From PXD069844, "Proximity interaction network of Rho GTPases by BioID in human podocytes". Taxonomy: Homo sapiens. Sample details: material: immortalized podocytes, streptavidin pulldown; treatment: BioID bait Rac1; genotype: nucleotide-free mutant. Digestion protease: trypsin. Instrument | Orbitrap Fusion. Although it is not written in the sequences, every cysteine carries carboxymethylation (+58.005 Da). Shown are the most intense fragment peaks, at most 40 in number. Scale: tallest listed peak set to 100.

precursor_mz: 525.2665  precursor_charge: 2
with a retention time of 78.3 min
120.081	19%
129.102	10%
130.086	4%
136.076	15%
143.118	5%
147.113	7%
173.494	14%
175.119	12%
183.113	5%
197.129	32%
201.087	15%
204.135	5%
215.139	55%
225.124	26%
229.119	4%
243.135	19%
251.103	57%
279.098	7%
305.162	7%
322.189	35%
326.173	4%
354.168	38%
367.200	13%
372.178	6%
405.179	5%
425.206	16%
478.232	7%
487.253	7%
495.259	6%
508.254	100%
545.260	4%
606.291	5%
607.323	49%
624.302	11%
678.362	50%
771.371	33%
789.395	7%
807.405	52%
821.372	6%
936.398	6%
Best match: ELEAVGEFR
Match confidence: 99%
Molecular formula: C46H72N12O16 | Explained intensity: 65% | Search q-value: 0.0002 | From protein: Synaptojanin-2 (SYNJ2, O15056) | Organism: Homo sapiens | Observed mass: 1048.518 Da
Identified fragments:
508.254 y4
215.139 a2
807.405 y7
678.362 y6
607.323 y5
354.168 b3-H2O
322.189 y2
225.124 b2-H2O
243.135 b2
120.081 imm F
425.206 b4-H2O
201.087 EA internal
175.119 y1
789.395 y7-H2O
305.162 y2-NH3
372.178 b3